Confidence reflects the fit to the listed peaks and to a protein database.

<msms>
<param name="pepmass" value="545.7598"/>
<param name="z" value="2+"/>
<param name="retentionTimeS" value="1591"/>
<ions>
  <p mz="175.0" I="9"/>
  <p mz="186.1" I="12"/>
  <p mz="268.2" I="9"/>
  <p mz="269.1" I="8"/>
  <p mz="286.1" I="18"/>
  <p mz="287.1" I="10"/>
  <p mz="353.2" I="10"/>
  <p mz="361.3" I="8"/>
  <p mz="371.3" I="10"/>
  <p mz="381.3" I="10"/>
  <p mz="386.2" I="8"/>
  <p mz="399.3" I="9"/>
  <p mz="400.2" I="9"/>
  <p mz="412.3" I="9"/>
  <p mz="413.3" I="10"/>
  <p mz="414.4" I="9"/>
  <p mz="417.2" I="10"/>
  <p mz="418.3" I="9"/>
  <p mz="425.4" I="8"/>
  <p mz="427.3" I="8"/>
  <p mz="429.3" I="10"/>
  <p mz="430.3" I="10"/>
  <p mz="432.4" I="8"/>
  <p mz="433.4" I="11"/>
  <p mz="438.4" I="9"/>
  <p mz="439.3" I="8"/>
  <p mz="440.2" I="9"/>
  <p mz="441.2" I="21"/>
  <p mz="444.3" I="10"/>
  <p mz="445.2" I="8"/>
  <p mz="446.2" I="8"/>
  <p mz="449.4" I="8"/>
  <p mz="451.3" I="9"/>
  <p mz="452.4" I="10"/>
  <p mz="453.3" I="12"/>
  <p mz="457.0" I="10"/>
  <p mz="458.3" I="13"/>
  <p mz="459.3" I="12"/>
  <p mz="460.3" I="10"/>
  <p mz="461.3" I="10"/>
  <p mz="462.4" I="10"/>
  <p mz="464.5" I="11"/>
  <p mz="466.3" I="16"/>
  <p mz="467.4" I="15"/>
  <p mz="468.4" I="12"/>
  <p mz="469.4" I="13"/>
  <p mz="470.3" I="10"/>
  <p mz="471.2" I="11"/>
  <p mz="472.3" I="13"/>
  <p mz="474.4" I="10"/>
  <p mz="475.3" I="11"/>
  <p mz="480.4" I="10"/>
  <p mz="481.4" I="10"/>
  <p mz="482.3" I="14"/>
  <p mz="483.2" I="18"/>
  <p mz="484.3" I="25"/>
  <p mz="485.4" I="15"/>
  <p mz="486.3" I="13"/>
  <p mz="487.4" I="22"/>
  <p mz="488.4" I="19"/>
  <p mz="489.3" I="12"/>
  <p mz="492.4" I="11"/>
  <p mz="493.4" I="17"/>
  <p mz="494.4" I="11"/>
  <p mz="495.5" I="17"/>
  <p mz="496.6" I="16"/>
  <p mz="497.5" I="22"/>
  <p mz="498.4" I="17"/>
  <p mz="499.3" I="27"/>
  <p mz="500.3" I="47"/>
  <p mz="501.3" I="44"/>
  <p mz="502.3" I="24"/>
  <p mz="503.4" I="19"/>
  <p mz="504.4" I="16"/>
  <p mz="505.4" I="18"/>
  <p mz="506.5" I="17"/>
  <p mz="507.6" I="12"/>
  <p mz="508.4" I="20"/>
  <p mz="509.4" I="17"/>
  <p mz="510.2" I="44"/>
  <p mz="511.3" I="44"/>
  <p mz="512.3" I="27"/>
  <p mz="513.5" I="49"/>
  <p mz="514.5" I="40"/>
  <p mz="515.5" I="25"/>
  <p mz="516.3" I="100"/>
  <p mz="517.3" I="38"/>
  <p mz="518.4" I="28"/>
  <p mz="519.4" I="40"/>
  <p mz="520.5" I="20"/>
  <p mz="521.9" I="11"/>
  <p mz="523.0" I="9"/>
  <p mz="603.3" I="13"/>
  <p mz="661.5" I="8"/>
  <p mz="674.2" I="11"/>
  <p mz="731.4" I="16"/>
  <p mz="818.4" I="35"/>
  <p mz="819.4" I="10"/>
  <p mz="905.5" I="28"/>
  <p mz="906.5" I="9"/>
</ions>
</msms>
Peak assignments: y(7) (731.4), y(8) +S (818.4), y(9) +S (905.5), b(2) +NA (186.1), b(5)-H2O or y(3)-H2O (399.3), y(3) or b(5) (417.2), b(7) or y(5) (603.3), y(8) M+1 (819.4), y(9) M+1 (906.5)
Possible peptides:
- NASSGADAIER (prob. 0.90)
Calculated mass: 1089.5051 Da
Share of listed intensity explained: 9%
Backbone bonds with an ion: 3 of 10
Organism: Trypanosoma cruzi
Observed mass: 1089.505 Da

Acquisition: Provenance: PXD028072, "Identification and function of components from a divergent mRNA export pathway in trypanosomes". The sample was sourced from Trypanosoma cruzi Dm28c. Affinity-purified proteins were run into 4–12% NuPAGE gel, silver-stained, excised and digested in-gel with trypsin; peptides were analysed by nano LC-MS/MS on C18 with an Orbitrap (data-dependent CID). Conditions of this sample: strain: Dm28c; genotype: wild type. Enzymatic digestion was performed using trypsin. Spectra were acquired on LTQ Orbitrap XL ETD. The fragment scans are low resolution (about ±0.5 m/z).